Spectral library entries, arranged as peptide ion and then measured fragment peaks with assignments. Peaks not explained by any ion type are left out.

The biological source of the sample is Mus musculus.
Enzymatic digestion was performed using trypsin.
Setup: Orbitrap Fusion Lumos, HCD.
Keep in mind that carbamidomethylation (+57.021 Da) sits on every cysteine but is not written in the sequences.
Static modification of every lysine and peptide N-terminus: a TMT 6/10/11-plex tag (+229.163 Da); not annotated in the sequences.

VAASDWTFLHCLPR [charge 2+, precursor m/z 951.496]
120.081 Th / 140 = immonium F, 159.092 Th / 57 = immonium W, 175.119 Th / 133 = y1, 230.170 Th / 999 = intact tag, 251.150 Th / 62 = internal LH, 255.145 Th / 70 = y2-NH3
272.172 Th / 142 = y2, 298.097 Th / 107 = internal HC, 301.244 Th / 390 = a1, 329.239 Th / 432 = b1, 372.281 Th / 70 = a2, 385.256 Th / 57 = y3
398.219 Th / 49 = internal FLH, 400.276 Th / 307 = b2, 411.181 Th / 100 = internal LHC, 443.319 Th / 45 = a3, 471.313 Th / 164 = b3, 545.286 Th / 156 = y4
558.345 Th / 79 = b4, 665.319 Th / 53 = y5-NH3, 673.373 Th / 555 = b5, 679.359 Th / 41 = b10(2+), 682.347 Th / 139 = y5, 759.376 Th / 105 = b11(2+)
795.429 Th / 103 = y6, 859.454 Th / 157 = b6, 942.494 Th / 232 = y7, 960.499 Th / 286 = b7, 1043.547 Th / 145 = y8, 1079.569 Th / 57 = a8
1089.561 Th / 139 = b8-H2O, 1107.568 Th / 309 = b8, 1192.658 Th / 52 = a9, 1202.647 Th / 34 = b9-H2O, 1212.600 Th / 35 = y9-NH3, 1220.654 Th / 413 = b9
1229.626 Th / 818 = y9, 1344.652 Th / 154 = y10, 1357.713 Th / 65 = b10, 1431.685 Th / 225 = y11, 1502.721 Th / 173 = y12, 1555.753 Th / 39 = y13-H2O
1556.736 Th / 53 = y13-NH3, 1573.761 Th / 523 = y13
How sure: confident